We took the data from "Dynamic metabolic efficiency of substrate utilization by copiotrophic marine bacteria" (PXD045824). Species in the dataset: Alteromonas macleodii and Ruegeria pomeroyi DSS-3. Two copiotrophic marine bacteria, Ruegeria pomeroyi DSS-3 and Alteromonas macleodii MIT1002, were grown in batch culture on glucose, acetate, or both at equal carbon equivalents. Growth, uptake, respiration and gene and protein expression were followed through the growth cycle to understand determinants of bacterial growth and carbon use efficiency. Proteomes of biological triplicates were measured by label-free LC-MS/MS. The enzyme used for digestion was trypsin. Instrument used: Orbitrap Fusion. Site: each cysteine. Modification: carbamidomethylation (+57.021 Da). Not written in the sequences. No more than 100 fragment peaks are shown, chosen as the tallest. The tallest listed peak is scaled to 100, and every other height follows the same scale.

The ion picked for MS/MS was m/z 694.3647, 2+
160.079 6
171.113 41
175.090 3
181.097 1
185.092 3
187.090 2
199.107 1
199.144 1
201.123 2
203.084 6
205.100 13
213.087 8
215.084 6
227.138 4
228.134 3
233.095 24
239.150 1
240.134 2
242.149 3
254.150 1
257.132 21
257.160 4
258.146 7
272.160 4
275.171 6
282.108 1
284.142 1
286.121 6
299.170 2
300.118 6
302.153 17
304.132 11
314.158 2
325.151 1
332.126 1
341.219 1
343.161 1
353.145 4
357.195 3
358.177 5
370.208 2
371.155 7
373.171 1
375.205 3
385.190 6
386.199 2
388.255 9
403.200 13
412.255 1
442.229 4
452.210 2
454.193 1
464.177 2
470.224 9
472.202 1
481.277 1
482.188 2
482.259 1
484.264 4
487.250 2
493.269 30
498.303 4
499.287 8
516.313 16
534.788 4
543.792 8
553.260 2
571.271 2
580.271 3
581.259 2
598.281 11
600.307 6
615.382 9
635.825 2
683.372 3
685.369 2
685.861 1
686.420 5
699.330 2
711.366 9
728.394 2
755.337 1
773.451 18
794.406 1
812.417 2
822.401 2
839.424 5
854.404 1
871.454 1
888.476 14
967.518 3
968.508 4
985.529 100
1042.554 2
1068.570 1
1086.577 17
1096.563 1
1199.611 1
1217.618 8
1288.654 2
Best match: VAMTPDSAVQLQK
Est. probability: 99%
Also possible: none
Modified residues: none | Formula: C59H102N16O20S | Calculated mass: 1386.7177 Da | Mass error: -2.1 ppm | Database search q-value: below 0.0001 | From protein: NAD(P) transhydrogenase subunit alpha (pntA, Q5LPM8) | Residues: 16-28 | Neutral mass: 1386.715 Da | Residues the ladder does not order: Q12-K13
Peaks accounted for: 275.171 [y2 +QK] | 388.255 [y3 +L] | 516.313 [y4 +Q] | 615.382 [y5 +V] | 686.420 [y6 +A] | 773.451 [y7 +S] | 888.476 [y8 +D] | 985.529 [y9 +P] | 493.269 [y9++] | 1086.577 [y10 +T] | 543.792 [y10++] | 1217.618 [y11 +M] | 1288.654 [y12 +A] | 171.113 [b2 +VA] | 302.153 [b3 +M] | 403.200 [b4 +T] | 257.160 [y2-H2O] | 258.146 [y2-NH3] | 498.303 [y4-H2O] | 499.287 [y4-NH3] | 871.454 [y8-NH3] | 967.518 [y9-H2O] | 968.508 [y9-NH3] | 484.264 [y9-H2O++] | 1068.570 [y10-H2O] | 534.788 [y10-H2O++] | 1199.611 [y11-H2O] | 600.307 [y11-H2O++] | 635.825 [y12-H2O++] | 284.142 [b3-H2O] | 385.190 [b4-H2O] | 755.337 [b8-H2O] | 854.404 [b9-H2O] | 375.205 [a4] | 175.090 [AM-CO internal] | 181.097 [TP-H2O internal] | 185.092 [PD-CO internal] | 199.107 [TP internal] | 203.084 [AM internal] | 205.100 [MT-CO internal] | 213.087 [PD internal] | 215.084 [MT-H2O internal] | 228.134 [VQ internal] | 233.095 [MT internal] | 242.149 [QL internal] | 282.108 [PDS-H2O internal] | 286.121 [AMT-H2O internal] | 299.170 [AVQ internal] | 300.118 [PDS internal] | 304.132 [AMT internal] | 341.219 [VQL internal] | 370.208 [QLQ internal] | 371.155 [PDSA internal] | 373.171 [DSAV internal] | 412.255 [AVQL internal] | 470.224 [PDSAV internal] | 598.281 [PDSAVQ internal]